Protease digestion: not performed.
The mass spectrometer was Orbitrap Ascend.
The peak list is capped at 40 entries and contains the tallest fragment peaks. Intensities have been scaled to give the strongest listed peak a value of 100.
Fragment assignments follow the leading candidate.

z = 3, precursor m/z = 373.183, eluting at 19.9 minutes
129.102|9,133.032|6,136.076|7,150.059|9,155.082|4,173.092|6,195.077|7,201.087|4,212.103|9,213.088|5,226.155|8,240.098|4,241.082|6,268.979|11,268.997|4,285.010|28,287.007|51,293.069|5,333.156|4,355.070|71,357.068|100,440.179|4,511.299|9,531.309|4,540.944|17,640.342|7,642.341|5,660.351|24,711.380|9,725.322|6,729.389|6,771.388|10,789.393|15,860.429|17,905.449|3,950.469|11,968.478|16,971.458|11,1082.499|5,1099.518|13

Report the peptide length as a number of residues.
9 residues long.

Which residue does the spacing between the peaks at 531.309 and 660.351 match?
The gap amounts to 129.042; the matching residue is glutamate (E) at residue mass 129.043.

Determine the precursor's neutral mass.
1116.527 Da, calculated as (m/z − 1.00728) × 3.

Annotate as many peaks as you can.
150.059 is y1, 240.098 is b2-H2O, 241.082 is b2-NH3, 440.179 is b4-H2O, 511.299 is int(ERPK), 531.309 is y4, 642.341 is y5-H2O, 660.351 is y5, 725.322 is b6-H2O, 771.388 is y6-H2O, 789.393 is y6, 860.429 is y7, 950.469 is b8-H2O, 968.478 is b8, 971.458 is y8-H2O

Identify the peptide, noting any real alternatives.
{"QEAEERPKM": 0.99}

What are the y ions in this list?
y1, y4, y5, y6 and y7.

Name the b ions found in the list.
b8.

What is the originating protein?
Heat shock protein 105 kDa (HSPH1, Q92598), residues 707 to 715.